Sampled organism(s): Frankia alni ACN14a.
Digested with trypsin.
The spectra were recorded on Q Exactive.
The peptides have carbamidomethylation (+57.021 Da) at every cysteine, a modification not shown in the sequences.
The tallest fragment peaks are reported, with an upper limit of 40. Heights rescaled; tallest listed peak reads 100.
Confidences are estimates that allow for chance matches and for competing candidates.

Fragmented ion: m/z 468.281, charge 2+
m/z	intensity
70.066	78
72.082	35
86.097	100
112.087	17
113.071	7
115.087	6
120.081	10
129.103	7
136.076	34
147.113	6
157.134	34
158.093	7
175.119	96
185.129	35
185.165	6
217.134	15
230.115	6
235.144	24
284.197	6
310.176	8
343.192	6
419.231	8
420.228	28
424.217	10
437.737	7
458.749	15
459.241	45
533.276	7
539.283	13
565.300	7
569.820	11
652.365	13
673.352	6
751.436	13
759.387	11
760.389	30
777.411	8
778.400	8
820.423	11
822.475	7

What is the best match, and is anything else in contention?
IAVLTQYK - 0.99

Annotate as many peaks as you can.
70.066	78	?
72.082	35	imm. V
86.097	100	imm. L/I
112.087	17	?
113.071	7	?
115.087	6	?
120.081	10	?
129.103	7	y(1)-H2O+
136.076	34	imm. Y
147.113	6	y(1)+
157.134	34	a(2)+
158.093	7	?
175.119	96	?
185.129	35	b(2)+
185.165	6	?
217.134	15	?
230.115	6	?
235.144	24	?
284.197	6	b(3)+
310.176	8	y(2)+
343.192	6	?
419.231	8	?
420.228	28	y(3)-H2O+
424.217	10	?
437.737	7	?
458.749	15	?
459.241	45	?
533.276	7	?
539.283	13	y(4)+
565.300	7	?
569.820	11	?
652.365	13	y(5)+
673.352	6	?
751.436	13	y(6)+
759.387	11	?
760.389	30	?
777.411	8	?
778.400	8	?
820.423	11	?
822.475	7	y(7)+